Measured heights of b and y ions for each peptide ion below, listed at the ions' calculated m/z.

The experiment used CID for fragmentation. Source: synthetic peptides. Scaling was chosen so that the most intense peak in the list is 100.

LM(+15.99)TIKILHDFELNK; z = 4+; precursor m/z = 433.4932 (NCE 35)
539.96/100%[y13+++] 490.95/48%[y12+++] 564.81/28%[y9++] 361.21/25%[b9+++] 503.28/21%[y4] 679.36/19%[b11++] 541.31/19%[b9++] 376.87/18%[y9+++]
374.24/17%[y3] 508.26/15%[y8++] 650.35/12%[y5] 322.87/11%[b8+++] 415.26/11%[b7++] 735.90/10%[b12++] 735.92/10%[y12++] 261.13/10%[b2]
261.16/10%[y2] 765.38/10%[y6] 475.26/9%[b4] 453.24/9%[b11+++] 410.23/9%[b10+++] 419.57/9%[y10+++] 362.17/9%[b3] 628.85/8%[y10++]
483.79/7%[b8++] 451.72/7%[y7++] 528.95/7%[b13+++] 457.27/6%[y11+++] 383.19/5%[y6++] 325.68/4%[y5++] 685.40/3%[y11++] 187.62/3%[y3++]
614.84/3%[b10++] 603.35/3%[b5] 147.11/3%[y1] 302.18/2%[b5++] 358.72/2%[b6++] 716.44/2%[b6] 339.18/2%[y8+++] 902.44/1%[y7]
301.48/1%[y7+++] 829.52/1%[b7] 252.14/1%[y4++] 131.08/1%[y2++] 1015.52/1%[y8] 966.58/1%[b8] 809.44/1%[y13++] 1128.60/1%[y9]
1081.61/1%[b9]

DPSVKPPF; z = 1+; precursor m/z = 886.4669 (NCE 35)
771.44/100%[y7] 360.19/16%[y3] 399.19/8%[b4] 527.28/7%[b5] 488.29/6%[y4] 674.39/3%[y6] 624.34/2%[b6] 263.14/1%[y2]
300.12/1%[b3] 721.39/1%[b7] 587.36/1%[y5]

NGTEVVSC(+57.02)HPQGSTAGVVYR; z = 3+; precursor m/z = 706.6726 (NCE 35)
809.39/100%[y15++] 923.45/89%[y17++] 759.86/76%[y14++] 858.93/64%[y16++] 973.97/13%[y18++] 716.34/11%[y13++] 567.80/6%[y11++] 501.23/6%[b5]
600.30/5%[b6] 636.33/5%[y12++] 593.34/4%[y5] 402.16/4%[b4] 687.33/3%[b7] 1134.59/3%[y11] 273.12/3%[b3] 664.38/2%[y6]
909.48/2%[y9] 765.43/2%[y7] 437.25/2%[y3] 1002.48/2%[y19++] 841.38/1%[b17++] 984.42/1%[b9] 677.30/1%[b13++] 791.85/1%[b16++]
727.82/1%[b14++] 338.18/1%[y2] 852.46/1%[y8] 633.78/1%[b12++] 847.36/1%[b8] 536.32/1%[y4] 605.27/1%[b11++] 455.24/1%[y9++]
519.27/1%[y10++] 541.24/1%[b10++] 972.45/1%[b19++] 890.92/1%[b18++] 1037.54/1%[y10] 383.22/1%[y7++] 492.71/1%[b9++] 332.69/1%[y6++]
1271.65/1%[y12] 1081.47/1%[b10] 297.17/1%[y5++] 1209.53/1%[b11] 1353.59/1%[b13]

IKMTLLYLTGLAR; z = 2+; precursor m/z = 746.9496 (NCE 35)
690.41/100%[y12++] 793.46/53%[y7] 906.54/46%[y8] 700.44/42%[b6] 1251.71/36%[y11] 630.39/23%[y6] 416.26/21%[y4] 474.27/20%[b4]
517.31/19%[y5] 1120.67/18%[y10] 976.59/16%[b8] 587.36/16%[b5] 1077.64/15%[b9] 863.51/14%[b7] 1247.74/12%[b11] 242.19/11%[b2]
1019.62/10%[y9] 373.23/8%[b3] 624.38/8%[b11++] 359.24/6%[y3] 1134.66/6%[b10] 432.26/6%[b7++] 626.36/6%[y11++] 1318.78/5%[b12]
246.16/4%[y2] 539.32/4%[b9++] 397.23/2%[y7++] 1379.81/1%[y12] 510.32/1%[y9++]

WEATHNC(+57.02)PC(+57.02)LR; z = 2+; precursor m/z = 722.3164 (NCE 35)
564.76/100%[y9++] 705.32/91%[y5] 819.36/86%[y6] 956.42/67%[y7] 545.29/65%[y4] 478.71/43%[y7++] 1057.47/33%[y8] 1128.50/29%[y9]
899.35/29%[b7] 529.24/24%[y8++] 629.28/21%[y10++] 625.27/19%[b5] 739.32/16%[b6] 316.13/13%[b2] 1269.51/13%[b10] 387.17/10%[b3]
488.21/6%[b4] 288.20/5%[y2] 996.40/3%[b8] 448.23/2%[y3] 1257.55/2%[y10] 635.26/2%[b10++] 1156.43/2%[b9] 370.16/2%[b6++]
353.16/1%[y5++] 313.14/1%[b5++] 578.72/1%[b9++] 450.18/1%[b7++] 410.18/1%[y6++]

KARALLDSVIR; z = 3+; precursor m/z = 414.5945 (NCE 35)
557.34/100%[y10++] 589.33/64%[y5] 474.30/63%[y4] 288.20/37%[y2] 387.27/31%[y3] 384.74/28%[b7++] 327.23/25%[b6++] 175.12/14%[y1]
270.68/11%[b5++] 702.41/8%[y6] 428.26/7%[b8++] 521.82/6%[y9++] 534.33/6%[b10++] 477.79/6%[b9++] 295.17/5%[y5++] 540.36/5%[b5]
653.45/4%[b6] 237.66/4%[y4++] 427.28/4%[b4] 351.71/3%[y6++] 356.24/2%[b3] 768.47/2%[b7] 194.14/1%[y3++] 214.14/1%[b4++]
200.14/1%[b2] 855.50/1%[b8] 954.57/1%[b9] 144.61/1%[y2++] 815.50/1%[y7] 886.54/1%[y8]

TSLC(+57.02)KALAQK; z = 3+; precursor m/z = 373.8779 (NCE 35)
466.27/100%[y8++] 509.79/61%[y9++] 189.09/21%[b2] 409.73/17%[y7++] 346.21/16%[y3] 295.65/11%[b5++] 459.29/9%[y4] 331.17/6%[b6++]
329.72/4%[y6++] 487.26/4%[b9++] 530.33/4%[y5] 147.11/4%[y1] 265.67/3%[y5++] 387.71/3%[b7++] 661.33/2%[b6] 230.15/2%[y4++]
275.17/2%[y2] 423.23/1%[b8++] 302.17/1%[b3] 173.61/1%[y3++] 462.20/1%[b4] 590.30/1%[b5] 658.42/1%[y6] 774.42/1%[b7]
845.45/1%[b8] 138.09/1%[y2++] 818.46/1%[y7]

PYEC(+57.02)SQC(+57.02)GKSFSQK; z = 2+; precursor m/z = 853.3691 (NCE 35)
596.30/100%[y5] 941.45/85%[y8] 1316.57/71%[y11] 1156.54/71%[y10] 658.79/70%[y11++] 1110.43/69%[b9] 723.31/64%[y12++] 804.84/61%[y13++]
1344.53/59%[b11] 781.42/56%[y7] 765.29/51%[b6] 550.20/51%[b4] 509.27/51%[y4] 390.17/48%[b3] 780.32/41%[b13++] 362.20/30%[y3]
724.40/27%[y6] 925.32/24%[b7] 1197.47/19%[b10] 261.12/18%[b2] 1445.61/17%[y12] 1431.57/17%[b12] 578.77/16%[y10++] 1559.63/16%[b13]
637.23/14%[b5] 982.34/13%[b8] 672.77/11%[b11++] 391.21/9%[y7++] 1069.51/8%[y9] 275.17/7%[y2] 716.29/3%[b12++] 471.23/2%[y8++]